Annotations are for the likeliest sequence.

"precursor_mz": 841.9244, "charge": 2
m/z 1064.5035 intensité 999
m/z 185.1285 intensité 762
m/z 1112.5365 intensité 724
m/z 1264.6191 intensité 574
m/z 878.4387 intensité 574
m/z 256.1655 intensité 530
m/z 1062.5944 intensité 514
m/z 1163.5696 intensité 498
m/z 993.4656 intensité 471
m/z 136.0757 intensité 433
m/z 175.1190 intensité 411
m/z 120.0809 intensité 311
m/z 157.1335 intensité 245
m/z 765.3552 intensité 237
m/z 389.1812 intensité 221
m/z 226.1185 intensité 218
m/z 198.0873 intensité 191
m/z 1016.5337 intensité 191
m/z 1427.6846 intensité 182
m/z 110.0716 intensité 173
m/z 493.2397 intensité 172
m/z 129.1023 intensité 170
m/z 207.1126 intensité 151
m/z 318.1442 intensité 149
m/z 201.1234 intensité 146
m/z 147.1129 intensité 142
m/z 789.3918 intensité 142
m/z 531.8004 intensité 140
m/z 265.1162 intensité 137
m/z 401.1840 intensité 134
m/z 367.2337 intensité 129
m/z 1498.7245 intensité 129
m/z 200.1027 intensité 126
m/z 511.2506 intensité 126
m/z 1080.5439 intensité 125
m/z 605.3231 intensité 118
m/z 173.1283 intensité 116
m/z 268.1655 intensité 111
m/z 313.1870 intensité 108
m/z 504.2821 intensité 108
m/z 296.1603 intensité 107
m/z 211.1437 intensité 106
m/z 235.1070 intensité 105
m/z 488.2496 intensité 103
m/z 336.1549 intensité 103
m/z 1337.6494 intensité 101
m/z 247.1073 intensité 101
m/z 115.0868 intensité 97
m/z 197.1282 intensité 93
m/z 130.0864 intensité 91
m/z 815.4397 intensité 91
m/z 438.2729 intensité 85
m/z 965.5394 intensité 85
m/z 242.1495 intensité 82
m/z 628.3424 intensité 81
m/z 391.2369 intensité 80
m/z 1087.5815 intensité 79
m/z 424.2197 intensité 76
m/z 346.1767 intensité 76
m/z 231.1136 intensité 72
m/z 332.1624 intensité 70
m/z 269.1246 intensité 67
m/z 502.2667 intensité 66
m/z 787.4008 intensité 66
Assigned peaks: 175.1190 [y1 +R]; 504.2821 [y4 +SLE]; 605.3231 [y5 +T]; 765.3552 [y6 +C(cam)]; 878.4387 [y7 +L]; 993.4656 [y8 +D]; 1064.5035 [y9 +A]; 1163.5696 [y10 +V]; 1264.6191 [y11 +T]; 1427.6846 [y12 +Y]; 1498.7245 [y13 +A]; 185.1285 [b2 +IA]; 256.1655 [b3 +A]; 502.2667 [b5-18]; 787.4008 [b8-18]; 157.1335 [a2]; 173.1283 [internal TV-28]; 201.1234 [internal TV]; 207.1126 [internal AY-28]; 235.1070 [internal AY]; 247.1073 [internal YT-18]; 265.1162 [internal YT]; 318.1442 [internal AYT-18]; 336.1549 [internal AYT]; 136.0757 [immonium Y]
Suggested sequence: IAAYTVADLC(cam)TSLER (prob. 85%); IAAYTVADIC(cam)TSLER (prob. 15%)
Matched intensity: 56%
Bond coverage: 11 of 14
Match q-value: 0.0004
Measured neutral mass: 1681.834 Da

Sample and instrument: The study covers Spodoptera frugiperda and Trichoplusia ni. Sample details: strain: Sf21; material: cells; extract: tryptic peptides, high pH reversed-phase prefractionated; method: MaxQuant Andromeda peak list, HCD FTMS. Proteolytic enzyme: trypsin. Fragment peaks have been charge-reduced to 1+ wherever their charge could be determined.